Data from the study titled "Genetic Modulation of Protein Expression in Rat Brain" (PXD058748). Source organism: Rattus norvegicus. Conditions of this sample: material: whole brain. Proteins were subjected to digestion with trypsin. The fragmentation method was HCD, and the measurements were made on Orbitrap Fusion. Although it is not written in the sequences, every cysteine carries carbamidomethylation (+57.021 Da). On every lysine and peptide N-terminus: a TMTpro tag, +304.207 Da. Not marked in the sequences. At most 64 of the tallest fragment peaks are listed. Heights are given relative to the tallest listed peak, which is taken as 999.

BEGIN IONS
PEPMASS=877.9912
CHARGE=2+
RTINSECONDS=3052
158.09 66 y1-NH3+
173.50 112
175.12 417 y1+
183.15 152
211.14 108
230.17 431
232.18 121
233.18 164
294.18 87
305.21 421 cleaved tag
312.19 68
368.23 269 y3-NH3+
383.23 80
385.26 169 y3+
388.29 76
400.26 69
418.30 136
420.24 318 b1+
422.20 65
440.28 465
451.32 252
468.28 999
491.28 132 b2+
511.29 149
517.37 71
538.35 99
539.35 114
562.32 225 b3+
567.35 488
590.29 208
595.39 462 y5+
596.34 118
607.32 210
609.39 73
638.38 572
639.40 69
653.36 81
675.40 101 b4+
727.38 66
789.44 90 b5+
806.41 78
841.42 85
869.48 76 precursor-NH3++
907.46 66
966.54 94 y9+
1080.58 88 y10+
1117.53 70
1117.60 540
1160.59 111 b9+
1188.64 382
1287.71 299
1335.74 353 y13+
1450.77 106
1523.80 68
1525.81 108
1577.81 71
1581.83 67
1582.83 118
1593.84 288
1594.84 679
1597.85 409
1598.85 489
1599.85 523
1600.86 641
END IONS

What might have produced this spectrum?
DAALNGQGEPIPLR
Confidence in the match: near certain, 99%

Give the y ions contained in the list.
y1, y3, y5, y9, y10 and y13.

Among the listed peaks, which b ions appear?
b1, b2, b3, b4, b5 and b9.